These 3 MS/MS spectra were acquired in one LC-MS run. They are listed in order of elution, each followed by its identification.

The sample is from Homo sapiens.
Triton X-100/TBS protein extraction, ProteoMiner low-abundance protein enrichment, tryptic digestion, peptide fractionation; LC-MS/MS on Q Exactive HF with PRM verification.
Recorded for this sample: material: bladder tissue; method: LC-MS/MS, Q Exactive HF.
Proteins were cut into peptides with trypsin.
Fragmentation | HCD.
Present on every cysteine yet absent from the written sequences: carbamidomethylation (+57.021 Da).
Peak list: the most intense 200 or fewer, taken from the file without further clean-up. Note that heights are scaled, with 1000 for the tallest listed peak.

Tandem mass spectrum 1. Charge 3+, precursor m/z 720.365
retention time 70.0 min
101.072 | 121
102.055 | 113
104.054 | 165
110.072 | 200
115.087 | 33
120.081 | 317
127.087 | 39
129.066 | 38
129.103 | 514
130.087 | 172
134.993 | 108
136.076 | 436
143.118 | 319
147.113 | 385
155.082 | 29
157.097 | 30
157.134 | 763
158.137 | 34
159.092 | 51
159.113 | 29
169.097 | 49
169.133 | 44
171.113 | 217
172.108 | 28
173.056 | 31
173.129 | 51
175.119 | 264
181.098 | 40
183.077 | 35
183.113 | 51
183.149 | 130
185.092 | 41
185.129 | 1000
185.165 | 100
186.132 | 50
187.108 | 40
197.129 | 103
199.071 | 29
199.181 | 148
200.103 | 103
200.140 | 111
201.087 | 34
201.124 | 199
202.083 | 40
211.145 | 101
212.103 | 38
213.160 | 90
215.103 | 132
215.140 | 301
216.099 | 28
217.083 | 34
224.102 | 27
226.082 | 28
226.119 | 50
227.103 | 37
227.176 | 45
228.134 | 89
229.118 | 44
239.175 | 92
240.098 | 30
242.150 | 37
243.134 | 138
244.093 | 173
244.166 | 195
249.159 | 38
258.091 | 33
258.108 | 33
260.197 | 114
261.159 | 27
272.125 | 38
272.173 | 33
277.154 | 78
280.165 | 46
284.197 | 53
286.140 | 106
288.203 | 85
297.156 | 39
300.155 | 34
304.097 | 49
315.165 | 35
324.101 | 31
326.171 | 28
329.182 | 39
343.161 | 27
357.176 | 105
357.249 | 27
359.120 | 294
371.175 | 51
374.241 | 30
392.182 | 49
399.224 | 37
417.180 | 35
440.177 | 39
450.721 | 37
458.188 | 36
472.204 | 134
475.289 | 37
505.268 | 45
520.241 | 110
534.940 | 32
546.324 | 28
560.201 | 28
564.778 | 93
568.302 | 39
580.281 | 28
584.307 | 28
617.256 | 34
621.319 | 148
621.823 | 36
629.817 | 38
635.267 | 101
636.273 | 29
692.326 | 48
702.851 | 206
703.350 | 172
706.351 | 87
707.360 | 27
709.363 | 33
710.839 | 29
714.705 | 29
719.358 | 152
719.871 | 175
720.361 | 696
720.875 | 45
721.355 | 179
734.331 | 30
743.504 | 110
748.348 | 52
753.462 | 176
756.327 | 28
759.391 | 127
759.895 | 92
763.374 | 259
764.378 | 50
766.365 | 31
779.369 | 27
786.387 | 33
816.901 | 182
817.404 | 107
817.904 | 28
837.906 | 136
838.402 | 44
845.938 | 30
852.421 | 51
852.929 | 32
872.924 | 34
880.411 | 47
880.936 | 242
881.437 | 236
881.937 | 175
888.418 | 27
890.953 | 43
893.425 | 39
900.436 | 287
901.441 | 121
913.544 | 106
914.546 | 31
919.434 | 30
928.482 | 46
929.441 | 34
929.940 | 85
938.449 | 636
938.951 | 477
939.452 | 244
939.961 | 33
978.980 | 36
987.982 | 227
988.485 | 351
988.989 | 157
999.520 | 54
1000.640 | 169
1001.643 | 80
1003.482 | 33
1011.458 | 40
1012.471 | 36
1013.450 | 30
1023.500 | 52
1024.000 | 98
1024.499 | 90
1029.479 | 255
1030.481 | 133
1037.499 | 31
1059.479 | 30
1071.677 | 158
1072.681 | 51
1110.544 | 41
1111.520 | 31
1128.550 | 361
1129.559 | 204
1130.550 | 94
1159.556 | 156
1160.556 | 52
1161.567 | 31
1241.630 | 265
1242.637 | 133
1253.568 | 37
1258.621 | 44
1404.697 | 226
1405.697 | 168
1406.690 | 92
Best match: LAVDGADIYIVEHGCATNIK 0.99
Calculated mass: 2158.0729 Da
Matched intensity: 67%
Protein: Bridge-like lipid transfer protein family member 1 (BLTP1, Q2LD37)
Precursor neutral mass: 2158.073 Da
Explained peaks: 185.129 (b2) | 157.134 (a2) | 720.361 (prec^3) | 938.449 (y17^2) | 129.103 (y1-H2O) | 938.951 (y17^2+i) | 136.076 (imm. Y) | 147.113 (y1) | 1128.550 (y10) | 988.485 (y18^2+i) | 143.118 (int. AV-CO) | 359.120 (int. DGAD) | 900.436 (y8) | 1241.630 (y11) | 763.374 (y7) | 1029.479 (y9) | 939.452 (y17^2+2i) | 880.936 (y16^2) | 881.437 (y16^2+i) | 987.982 (y18^2) | 1404.697 (y12) | 171.113 (int. AV) | 702.851 (y12^2) | 1129.559 (y10+i) | 110.072 (imm. H) | 201.124 (int. DI-CO) | 816.901 (y14^2) | 881.937 (y16^2+2i) | 244.093 (int. DGA) | 703.350 (y12^2+i) | 130.087 (y1-NH3) | 1405.697 (y12+i) | 988.989 (y18^2+2i) | 621.319 (y11^2) | 1030.481 (y9+i) | 1242.637 (y11+i) | 215.103 (int. VD) | 759.391 (y13^2) | 901.441 (y8+i) | 101.072 (int. GA-CO) | 260.197 (y2) | 102.055 (imm. E) | 200.140 (int. NI-CO) | 817.404 (y14^2+i) | 286.140 (int. AVD) | 357.176 (int. GADI) | 185.165 (int. IV-CO) | 1024.000 (y19^2+i) | 564.778 (y10^2) | 759.895 (y13^2+i) | 1406.690 (y12+2i) | 1024.499 (y19^2+2i) | 213.160 (int. IV) | 228.134 (int. NI) | 706.351 (y6) | 929.940 (y17-NH3^2) | 277.154 (int. IY) | 284.197 (b3) | 1023.500 (y19^2) | 852.421 (y15^2) | 764.378 (y7+i) | 186.132 (b2+i) | 392.182 (int. DIY) | 505.268 (int. DIYI) | 229.118 (int. DI) | 1110.544 (y10-H2O) | 1011.458 (y9-H2O) | 187.108 (int. VD-CO) | 893.425 (b17^2) | 329.182 (int. TNI) | 129.066 (int. GA) | 272.125 (int. VDG) | 249.159 (int. IY-CO) | 399.224 (b4) | 450.721 (y8^2) | 475.289 (y4) | 621.823 (y11^2+i) | 978.980 (y18-H2O^2) | 1012.471 (y9-H2O+i) | 158.137 (a2+i) | 300.155 (int. ADI) | 929.441 (y17-H2O^2) | 939.961 (y17^2+3i) | 852.929 (y15^2+i) | 1111.520 (y10-NH3) | 173.056 (int. DG) | 374.241 (y3) | 817.904 (y14^2+2i) | 216.099 (int. TN) | 546.324 (y5) | 343.161 (int. AVDG) | 707.360 (y6+i)

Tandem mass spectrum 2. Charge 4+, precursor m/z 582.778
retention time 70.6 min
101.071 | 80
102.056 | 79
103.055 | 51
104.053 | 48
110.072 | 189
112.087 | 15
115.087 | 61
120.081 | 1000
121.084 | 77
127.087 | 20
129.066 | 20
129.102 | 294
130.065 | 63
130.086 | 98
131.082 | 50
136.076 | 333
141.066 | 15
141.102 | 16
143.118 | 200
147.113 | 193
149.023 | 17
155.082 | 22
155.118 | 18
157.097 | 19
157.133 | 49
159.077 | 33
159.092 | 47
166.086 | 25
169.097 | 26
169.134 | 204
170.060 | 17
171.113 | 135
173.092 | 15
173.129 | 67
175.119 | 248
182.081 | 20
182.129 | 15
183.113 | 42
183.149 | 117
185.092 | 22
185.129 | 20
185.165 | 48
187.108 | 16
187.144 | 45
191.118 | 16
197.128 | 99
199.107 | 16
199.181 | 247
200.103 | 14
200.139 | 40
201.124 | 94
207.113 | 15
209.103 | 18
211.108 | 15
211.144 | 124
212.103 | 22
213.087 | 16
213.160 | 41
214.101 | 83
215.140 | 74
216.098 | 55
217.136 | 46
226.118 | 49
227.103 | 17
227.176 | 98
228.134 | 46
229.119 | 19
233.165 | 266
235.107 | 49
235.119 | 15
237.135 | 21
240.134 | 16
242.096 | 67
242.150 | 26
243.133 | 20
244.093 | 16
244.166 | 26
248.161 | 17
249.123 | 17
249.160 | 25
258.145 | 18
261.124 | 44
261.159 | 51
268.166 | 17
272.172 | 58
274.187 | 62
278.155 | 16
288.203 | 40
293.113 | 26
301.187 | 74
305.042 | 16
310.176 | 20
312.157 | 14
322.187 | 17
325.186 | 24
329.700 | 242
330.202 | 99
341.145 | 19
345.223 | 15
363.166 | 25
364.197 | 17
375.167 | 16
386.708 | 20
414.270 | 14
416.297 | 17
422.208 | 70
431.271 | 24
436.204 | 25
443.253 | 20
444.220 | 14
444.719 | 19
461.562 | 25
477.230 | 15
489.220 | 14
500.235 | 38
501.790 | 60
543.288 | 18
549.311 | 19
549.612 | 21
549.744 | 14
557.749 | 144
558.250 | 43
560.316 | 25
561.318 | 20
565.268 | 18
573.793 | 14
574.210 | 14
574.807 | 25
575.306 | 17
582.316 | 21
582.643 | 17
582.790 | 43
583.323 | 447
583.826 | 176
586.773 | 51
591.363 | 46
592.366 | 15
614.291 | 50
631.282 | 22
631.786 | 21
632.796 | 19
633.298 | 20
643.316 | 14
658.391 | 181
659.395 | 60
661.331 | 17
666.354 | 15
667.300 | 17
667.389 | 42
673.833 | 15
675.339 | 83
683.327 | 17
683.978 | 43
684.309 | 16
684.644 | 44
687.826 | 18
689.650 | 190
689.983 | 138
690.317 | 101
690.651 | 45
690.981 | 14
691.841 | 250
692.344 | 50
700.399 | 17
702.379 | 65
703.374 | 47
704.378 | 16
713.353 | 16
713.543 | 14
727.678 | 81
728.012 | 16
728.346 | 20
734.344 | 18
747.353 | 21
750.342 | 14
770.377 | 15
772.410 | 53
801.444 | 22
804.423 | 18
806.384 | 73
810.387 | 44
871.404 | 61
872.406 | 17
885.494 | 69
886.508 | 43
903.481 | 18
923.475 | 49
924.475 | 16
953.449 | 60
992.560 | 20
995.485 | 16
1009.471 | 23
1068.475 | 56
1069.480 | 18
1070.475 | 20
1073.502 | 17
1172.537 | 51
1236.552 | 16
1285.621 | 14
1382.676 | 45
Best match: FLGLYRDEHQDFMDEQKR as its M+1 isotope 0.90
Calculated mass: 2326.0801 Da
Matched intensity: 29%
Protein: Small ribosomal subunit protein mS33 (MRPS33, Q9Y291)
Precursor neutral mass: 2327.083 Da (M+1 peak)
Explained peaks: 120.081 (imm. F) | 136.076 (imm. Y) | 233.165 (a2) | 175.119 (y1) | 689.650 (y16^3) | 110.072 (imm. H) | 689.983 (y16^3+i) | 690.317 (y16^3+2i) | 675.339 (y5) | 101.071 (imm. Q) | 102.056 (imm. E) | 121.084 (imm. F+i) | 806.384 (y6) | 953.449 (y7) | 1068.475 (y8) | 261.159 (b2) | 104.053 (imm. M) | 690.651 (y16^3+3i) | 560.316 (y4) | 431.271 (b4) | 561.318 (y4+i) | 1070.475 (y8+2i) | 543.288 (y4-NH3) | 1069.480 (y8+i) | 687.826 (b11^2) | 667.300 (y10^2) | 477.230 (y7^2) | 112.087 (imm. R-NH3)

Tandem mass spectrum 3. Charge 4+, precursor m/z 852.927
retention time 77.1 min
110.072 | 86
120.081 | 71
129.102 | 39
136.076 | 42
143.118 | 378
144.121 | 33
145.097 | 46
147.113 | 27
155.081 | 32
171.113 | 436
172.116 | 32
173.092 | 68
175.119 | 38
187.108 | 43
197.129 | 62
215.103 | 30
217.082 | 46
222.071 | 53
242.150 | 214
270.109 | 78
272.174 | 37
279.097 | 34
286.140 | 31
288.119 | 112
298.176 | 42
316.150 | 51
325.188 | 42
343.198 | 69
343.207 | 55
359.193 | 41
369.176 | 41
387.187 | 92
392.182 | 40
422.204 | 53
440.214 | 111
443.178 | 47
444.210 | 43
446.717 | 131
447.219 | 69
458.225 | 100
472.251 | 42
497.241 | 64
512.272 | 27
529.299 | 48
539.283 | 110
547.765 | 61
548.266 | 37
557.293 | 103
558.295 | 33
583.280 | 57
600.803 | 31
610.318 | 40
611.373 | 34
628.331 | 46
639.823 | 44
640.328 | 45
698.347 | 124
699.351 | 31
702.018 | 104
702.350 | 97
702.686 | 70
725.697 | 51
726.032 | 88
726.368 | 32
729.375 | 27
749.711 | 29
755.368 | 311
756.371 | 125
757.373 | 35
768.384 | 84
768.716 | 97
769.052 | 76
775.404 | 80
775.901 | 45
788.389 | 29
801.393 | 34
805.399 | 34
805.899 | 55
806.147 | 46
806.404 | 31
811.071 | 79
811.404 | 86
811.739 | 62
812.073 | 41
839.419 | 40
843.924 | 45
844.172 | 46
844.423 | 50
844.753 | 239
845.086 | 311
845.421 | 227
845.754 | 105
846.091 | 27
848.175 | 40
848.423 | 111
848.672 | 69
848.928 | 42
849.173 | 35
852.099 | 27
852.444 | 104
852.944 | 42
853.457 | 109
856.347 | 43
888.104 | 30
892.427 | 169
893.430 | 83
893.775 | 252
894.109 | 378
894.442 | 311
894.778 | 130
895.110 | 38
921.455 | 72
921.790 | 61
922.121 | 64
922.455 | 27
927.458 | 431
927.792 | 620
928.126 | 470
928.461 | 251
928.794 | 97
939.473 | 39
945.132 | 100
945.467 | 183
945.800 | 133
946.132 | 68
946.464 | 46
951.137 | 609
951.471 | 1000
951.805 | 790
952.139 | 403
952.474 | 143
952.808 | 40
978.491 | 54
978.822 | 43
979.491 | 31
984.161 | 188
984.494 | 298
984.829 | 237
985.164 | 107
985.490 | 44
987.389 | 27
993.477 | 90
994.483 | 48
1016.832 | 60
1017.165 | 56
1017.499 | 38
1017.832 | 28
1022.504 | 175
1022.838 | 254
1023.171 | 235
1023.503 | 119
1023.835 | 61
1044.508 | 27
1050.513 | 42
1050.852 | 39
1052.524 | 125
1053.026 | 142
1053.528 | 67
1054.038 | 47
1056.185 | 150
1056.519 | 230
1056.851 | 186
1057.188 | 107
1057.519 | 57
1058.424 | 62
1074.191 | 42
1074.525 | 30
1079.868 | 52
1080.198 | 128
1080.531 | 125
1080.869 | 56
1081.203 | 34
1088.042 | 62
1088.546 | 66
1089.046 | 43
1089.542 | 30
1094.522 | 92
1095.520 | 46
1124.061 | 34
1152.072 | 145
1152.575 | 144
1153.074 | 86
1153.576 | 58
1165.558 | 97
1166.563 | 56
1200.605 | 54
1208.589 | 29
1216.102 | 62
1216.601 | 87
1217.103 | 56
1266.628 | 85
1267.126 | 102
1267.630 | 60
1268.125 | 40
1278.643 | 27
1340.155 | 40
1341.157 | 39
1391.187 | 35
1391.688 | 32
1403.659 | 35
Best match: GLATDVATFTQGAAPGREDTGLLATTHGPEEAPR as its M+1 isotope 0.90
Calculated mass: 3406.6753 Da
Matched intensity: 82%
Protein: Perilipin-4 (PLIN4, Q96Q06)
Precursor neutral mass: 3407.679 Da (M+1 peak)
Explained peaks: 951.471 (y28^3+i) | 951.805 (y28^3+2i) | 927.792 (y27^3+i) | 951.137 (y28^3) | 928.126 (y27^3+2i) | 171.113 (b2) | 927.458 (y27^3) | 952.139 (y28^3+3i) | 143.118 (a2) | 894.109 (y26^3+i) | 845.086 (y25^3+i) | 894.442 (y26^3+2i) | 755.368 (y7) | 984.494 (y29^3+i) | 1022.838 (b31^3+i) | 893.775 (y26^3) | 928.461 (y27^3+3i) | 844.753 (y25^3) | 984.829 (y29^3+2i) | 1023.171 (b31^3+2i) | 1056.519 (y31^3+i) | 845.421 (y25^3+2i) | 242.150 (b3) | 984.161 (y29^3) | 1056.851 (y31^3+2i) | 1022.504 (b31^3) | 892.427 (y8) | 1056.185 (y31^3) | 1152.072 (y23^2) | 1152.575 (y23^2+i) | 1053.026 (y20^2+i) | 446.717 (y8^2) | 894.778 (y26^3+3i) | 1080.198 (y32^3+i) | 756.371 (y7+i) | 1080.531 (y32^3+2i) | 1052.524 (y20^2) | 698.347 (y6) | 1023.503 (b31^3+3i) | 288.119 (int. ATD) | 440.214 (b5-H2O) | 848.423 (prec-NH3^4) | 539.283 (b6-H2O) | 985.164 (y29^3+3i) | 1057.188 (y31^3+3i) | 845.754 (y25^3+3i) | 702.018 (y20^3) | 557.293 (b6) | 1267.126 (y25^2+i) | 458.225 (b5) | 1165.558 (y11) | 702.350 (y20^3+i) | 768.716 (y23^3+i) | 387.187 (int. ATDV) | 1094.522 (y10) | 993.477 (y9) | 726.032 (y21^3+i) | 1216.601 (y24^2+i) | 811.404 (y24^3+i) | 110.072 (imm. H) | 1153.074 (y23^2+2i) | 1266.628 (y25^2) | 768.384 (y23^3) | 893.430 (y8+i) | 775.404 (y15^2) | 811.071 (y24^3) | 270.109 (int. ATD-H2O) | 769.052 (y23^3+2i) | 120.081 (imm. F) | 702.686 (y20^3+2i) | 447.219 (y8^2+i) | 848.672 (prec-NH3^4+i) | 343.198 (b4) | 173.092 (int. AT) | 1053.528 (y20^2+2i) | 1088.546 (y21^2+i) | 497.241 (y9^2) | 811.739 (y24^3+2i) | 1088.042 (y21^2) | 1216.102 (y24^2) | 547.765 (y10^2) | 1267.630 (y25^2+2i) | 1153.576 (y23^2+3i) | 583.280 (y11^2) | 1217.103 (y24^2+2i) | 1166.563 (y11+i) | 1080.869 (y32^3+3i) | 343.207 (y3) | 1079.868 (y32^3) | 725.697 (y21^3) | 316.150 (int. TDV) | 529.299 (a6) | 994.483 (y9+i) | 1054.038 (y20^2+3i) | 628.331 (b7) | 145.097 (int. AT-CO) | 1095.520 (y10+i) | 217.082 (int. TD) | 640.328 (y12^2+i) | 775.901 (y15^2+i) | 639.823 (y12^2) | 1089.046 (y21^2+2i) | 187.108 (int. DV-CO) | 848.928 (prec-NH3^4+2i) | 325.188 (b4-H2O) | 472.251 (y4) | 812.073 (y24^3+3i) | 1268.125 (y25^2+3i) | 1340.155 (y26^2) | 848.175 (prec-H2O^4) | 610.318 (b7-H2O) | 175.119 (y1) | 548.266 (y10^2+i) | 272.174 (y2) | 757.373 (y7+2i) | 849.173 (prec-NH3^4+3i) | 558.295 (b6+i) | 144.121 (a2+i) | 726.368 (y21^3+2i) | 172.116 (b2+i) | 155.081 (int. PG) | 286.140 (int. DVA) | 699.351 (y6+i) | 215.103 (int. DV) | 1089.542 (y21^2+3i) | 729.375 (b8) | 1278.643 (y12)